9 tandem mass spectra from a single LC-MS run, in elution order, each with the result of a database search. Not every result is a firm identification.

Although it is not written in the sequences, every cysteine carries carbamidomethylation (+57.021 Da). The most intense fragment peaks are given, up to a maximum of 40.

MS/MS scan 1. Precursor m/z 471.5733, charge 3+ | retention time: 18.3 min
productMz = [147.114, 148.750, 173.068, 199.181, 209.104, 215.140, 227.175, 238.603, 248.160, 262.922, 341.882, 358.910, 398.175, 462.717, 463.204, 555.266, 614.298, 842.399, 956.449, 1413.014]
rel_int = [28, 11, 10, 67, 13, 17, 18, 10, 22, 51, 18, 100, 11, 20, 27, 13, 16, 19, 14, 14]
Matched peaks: y1 +K 147.114, y2 +T 248.160, y5 +NHD 614.298, y7 +DL 842.399, y8 +N 956.449, b2 +LI 227.175, a2 199.181
Possible identities: {"LIETNDLNHDTK": "good"}
Calculated monoisotopic mass: 1411.6943 Da; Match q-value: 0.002; Order not shown by the fragments: E3-T4, D6-L7, N8-D10

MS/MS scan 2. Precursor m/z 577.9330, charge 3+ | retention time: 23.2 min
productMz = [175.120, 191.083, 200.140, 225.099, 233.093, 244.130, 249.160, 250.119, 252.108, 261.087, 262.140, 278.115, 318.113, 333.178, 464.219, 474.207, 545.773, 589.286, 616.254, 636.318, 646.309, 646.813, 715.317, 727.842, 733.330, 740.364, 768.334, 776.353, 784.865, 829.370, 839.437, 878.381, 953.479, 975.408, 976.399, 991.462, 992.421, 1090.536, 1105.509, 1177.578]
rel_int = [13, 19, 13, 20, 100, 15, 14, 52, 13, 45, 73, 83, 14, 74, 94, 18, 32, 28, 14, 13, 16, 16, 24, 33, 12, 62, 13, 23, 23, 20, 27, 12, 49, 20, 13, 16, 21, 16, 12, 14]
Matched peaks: no ion series assigned
Possible identities: not identified

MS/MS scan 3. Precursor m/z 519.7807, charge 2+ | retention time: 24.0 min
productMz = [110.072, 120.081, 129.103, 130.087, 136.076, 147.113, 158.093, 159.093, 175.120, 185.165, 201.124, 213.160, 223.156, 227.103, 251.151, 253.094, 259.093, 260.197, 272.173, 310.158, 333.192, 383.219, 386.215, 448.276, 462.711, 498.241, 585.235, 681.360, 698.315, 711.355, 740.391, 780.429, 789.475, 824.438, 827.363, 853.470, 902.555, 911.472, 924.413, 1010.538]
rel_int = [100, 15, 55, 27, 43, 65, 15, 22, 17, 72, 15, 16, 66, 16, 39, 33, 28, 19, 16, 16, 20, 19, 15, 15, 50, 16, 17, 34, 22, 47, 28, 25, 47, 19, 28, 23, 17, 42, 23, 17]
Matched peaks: no ion series assigned
Possible identities: unknown

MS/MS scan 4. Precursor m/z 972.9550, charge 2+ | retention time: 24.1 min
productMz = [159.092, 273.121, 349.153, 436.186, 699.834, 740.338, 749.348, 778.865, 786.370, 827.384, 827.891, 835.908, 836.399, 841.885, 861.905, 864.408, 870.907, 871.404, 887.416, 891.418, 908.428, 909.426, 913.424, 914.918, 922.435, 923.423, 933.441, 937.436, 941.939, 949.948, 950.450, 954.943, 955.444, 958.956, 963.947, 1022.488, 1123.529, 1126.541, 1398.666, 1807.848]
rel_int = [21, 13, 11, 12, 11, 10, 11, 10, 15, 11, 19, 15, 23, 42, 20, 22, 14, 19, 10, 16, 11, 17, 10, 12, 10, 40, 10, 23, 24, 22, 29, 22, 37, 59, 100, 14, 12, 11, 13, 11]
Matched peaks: no ion series assigned
Possible identities: no peptide assigned

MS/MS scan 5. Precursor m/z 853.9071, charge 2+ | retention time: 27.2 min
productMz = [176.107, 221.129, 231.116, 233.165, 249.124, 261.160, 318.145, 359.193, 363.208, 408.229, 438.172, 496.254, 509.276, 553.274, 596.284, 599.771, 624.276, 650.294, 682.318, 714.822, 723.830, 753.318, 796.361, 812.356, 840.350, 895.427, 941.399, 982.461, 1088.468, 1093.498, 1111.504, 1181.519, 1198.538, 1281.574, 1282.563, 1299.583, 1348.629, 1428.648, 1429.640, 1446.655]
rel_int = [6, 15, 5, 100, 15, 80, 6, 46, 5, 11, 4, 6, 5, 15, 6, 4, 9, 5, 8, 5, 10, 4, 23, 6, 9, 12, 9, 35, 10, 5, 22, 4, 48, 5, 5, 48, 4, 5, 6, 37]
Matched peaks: no ion series assigned
Possible identities: unknown

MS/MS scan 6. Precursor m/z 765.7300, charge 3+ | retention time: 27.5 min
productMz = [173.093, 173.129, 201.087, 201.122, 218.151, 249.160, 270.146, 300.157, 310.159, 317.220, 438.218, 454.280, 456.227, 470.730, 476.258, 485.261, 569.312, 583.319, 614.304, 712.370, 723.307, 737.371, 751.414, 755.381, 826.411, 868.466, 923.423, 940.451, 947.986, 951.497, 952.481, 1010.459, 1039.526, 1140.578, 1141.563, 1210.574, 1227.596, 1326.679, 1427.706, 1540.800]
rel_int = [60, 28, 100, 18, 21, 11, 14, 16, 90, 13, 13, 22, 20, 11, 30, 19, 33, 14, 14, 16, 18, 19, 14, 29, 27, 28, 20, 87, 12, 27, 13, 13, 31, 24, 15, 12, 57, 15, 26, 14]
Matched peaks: no ion series assigned
Possible identities: no peptide assigned

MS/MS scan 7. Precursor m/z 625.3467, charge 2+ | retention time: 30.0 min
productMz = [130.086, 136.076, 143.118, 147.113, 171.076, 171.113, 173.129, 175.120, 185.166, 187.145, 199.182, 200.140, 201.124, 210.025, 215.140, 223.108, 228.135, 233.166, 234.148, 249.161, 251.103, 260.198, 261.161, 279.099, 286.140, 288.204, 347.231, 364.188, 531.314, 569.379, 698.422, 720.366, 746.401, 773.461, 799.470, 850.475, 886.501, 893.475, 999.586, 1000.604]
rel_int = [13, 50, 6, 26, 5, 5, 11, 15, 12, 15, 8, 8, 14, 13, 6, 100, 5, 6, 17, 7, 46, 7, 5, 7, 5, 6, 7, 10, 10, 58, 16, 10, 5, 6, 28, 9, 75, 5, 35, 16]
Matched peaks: y1 +R 175.120, y2 +L 288.204, y5 +PAI 569.379, y6 +E 698.422, y7 +T 799.470, y8 +S 886.501, y9 +L 999.586, b2 +SY 251.103, b3 +L 364.188, a2 223.108, int LS-28 173.129, int LS 201.124, Imm-Y 136.076
Possible identities: {"SYLSTEPAILR": "firm"}
Calculated monoisotopic mass: 1248.6714 Da; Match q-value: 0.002; Order not shown by the fragments: S1-Y2, P7-I9

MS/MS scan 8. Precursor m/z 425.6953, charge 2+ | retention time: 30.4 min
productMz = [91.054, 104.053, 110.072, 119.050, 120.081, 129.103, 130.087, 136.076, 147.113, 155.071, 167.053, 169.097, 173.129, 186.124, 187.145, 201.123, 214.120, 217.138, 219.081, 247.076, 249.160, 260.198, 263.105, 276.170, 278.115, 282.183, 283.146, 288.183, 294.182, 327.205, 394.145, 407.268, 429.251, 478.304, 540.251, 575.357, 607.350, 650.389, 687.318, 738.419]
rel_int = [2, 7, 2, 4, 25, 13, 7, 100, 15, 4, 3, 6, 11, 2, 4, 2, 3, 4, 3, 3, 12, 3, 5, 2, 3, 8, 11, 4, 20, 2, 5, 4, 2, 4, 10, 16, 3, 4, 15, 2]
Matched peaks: no ion series assigned
Possible identities: not identified

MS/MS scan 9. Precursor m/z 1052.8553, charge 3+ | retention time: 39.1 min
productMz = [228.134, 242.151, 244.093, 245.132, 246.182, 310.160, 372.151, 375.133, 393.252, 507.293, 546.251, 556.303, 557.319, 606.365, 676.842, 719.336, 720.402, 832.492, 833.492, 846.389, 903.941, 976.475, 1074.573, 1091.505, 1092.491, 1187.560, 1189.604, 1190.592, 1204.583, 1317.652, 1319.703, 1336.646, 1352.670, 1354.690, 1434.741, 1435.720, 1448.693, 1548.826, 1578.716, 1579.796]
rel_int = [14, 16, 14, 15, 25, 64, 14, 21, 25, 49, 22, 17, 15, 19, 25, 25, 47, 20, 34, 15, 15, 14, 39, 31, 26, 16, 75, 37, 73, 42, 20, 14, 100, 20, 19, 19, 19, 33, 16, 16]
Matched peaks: no ion series assigned
Possible identities: not identified

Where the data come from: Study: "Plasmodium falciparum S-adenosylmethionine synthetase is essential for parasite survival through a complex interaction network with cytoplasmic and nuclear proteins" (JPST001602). The study characterises S-adenosylmethionine synthetase (PfSAMS) of Plasmodium falciparum with a conditional knockdown and proximity-dependent biotin identification (BioID). Parasite lines expressing PfSAMS fused to GFP-BirA were biotin-labelled, and biotinylated proteins from schizonts or gametocytes were enriched on streptavidin and compared with controls to define the PfSAMS interaction network. Biotin labelling (50 µM); streptavidin bead enrichment; SP3 tryptic digestion; nanoLC on HSS-T3 C18 with a 40-min gradient; Orbitrap Exploris 480 positive-mode DDA Top10; label-free quantification in MaxQuant; three technical replicates. Sample details: organism: Plasmodium falciparum; strain: NF54; extract: streptavidin pull-down of biotinylated proteins; method: nanoLC-MS/MS Orbitrap Exploris 480 DDA positive mode. Digestion enzyme: trypsin. These are HCD spectra.